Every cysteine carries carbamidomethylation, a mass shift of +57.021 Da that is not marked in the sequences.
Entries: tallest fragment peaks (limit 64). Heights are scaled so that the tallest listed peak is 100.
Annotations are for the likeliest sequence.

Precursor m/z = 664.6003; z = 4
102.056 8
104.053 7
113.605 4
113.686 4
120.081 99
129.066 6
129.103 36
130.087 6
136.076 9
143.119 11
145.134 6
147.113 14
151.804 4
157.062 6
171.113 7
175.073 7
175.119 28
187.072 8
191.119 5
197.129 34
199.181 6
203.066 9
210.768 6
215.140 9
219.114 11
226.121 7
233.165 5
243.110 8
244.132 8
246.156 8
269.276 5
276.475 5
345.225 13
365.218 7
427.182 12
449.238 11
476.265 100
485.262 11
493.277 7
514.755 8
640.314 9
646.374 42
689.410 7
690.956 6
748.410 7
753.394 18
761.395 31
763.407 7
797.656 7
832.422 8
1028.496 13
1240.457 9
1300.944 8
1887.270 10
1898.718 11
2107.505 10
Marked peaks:
immonium E: 102.056
immonium M: 104.053
y1: 175.119
a2: 215.140
y2: 246.156
y3: 345.225
y4: 476.265
y6: 646.374
y7: 761.395
Shortlist:
1. IENQEGLDNIDKILEVADGIMVAR, very likely, 90%
Mods: none
Chemical formula: C113H191N31O40S
Theoretical neutral mass: 2654.3585 Da
Precursor mass error: +5.1 ppm
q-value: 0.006

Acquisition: Recorded for this sample: material: cell pellet. Cleavage enzyme: trypsin. What were the spectra measured on? Q Exactive.